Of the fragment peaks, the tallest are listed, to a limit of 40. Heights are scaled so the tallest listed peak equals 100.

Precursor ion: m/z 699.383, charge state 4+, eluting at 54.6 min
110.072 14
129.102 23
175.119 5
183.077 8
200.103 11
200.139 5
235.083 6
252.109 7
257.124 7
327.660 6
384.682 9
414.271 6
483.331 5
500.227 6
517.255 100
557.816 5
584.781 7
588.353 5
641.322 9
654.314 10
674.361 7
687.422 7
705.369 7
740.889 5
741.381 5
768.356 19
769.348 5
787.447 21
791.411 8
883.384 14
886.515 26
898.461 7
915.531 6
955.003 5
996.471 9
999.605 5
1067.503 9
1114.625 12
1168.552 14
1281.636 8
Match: AQGFKAALVIDVTAKLTAIDNHPMNR - high, 99%
PTMs: none | Calculated mass: 2793.4960 Da | Share of listed intensity explained: 86% | Cleavages seen: 19 of 25 | Source protein: Apoptosis facilitator Bcl-2-like protein 14 (BCL2L14, Q9BZR8) | Organism: Homo sapiens | Order taken from the database: A1-Q2, F4-A7, P23-N25
Peaks accounted for: y1 (175.119) | y4 (517.255) | y5 (654.314) | y5²⁺ (327.660) | y6 (768.356) | y6²⁺ (384.682) | y7 (883.384) | y8 (996.471) | y9 (1067.503) | y10 (1168.552) | y10²⁺ (584.781) | y11 (1281.636) | y11²⁺ (641.322) | y12²⁺ (705.369) | y13²⁺ (740.889) | y14²⁺ (791.411) | y16²⁺ (898.461) | y17²⁺ (955.003) | b2 (200.103) | b3 (257.124) | b7 (674.361) | b8 (787.447) | b9 (886.515) | b10 (999.605) | b11 (1114.625) | b11²⁺ (557.816) | y4-NH3 (500.227) | b2-NH3 (183.077) | internal KA (200.139) | internal NH (252.109) | internal TAKL (414.271) | imm. H (110.072)

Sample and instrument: The specimen is from Homo sapiens. Enzymatic digestion was performed using trypsin. Method used for fragmentation: HCD.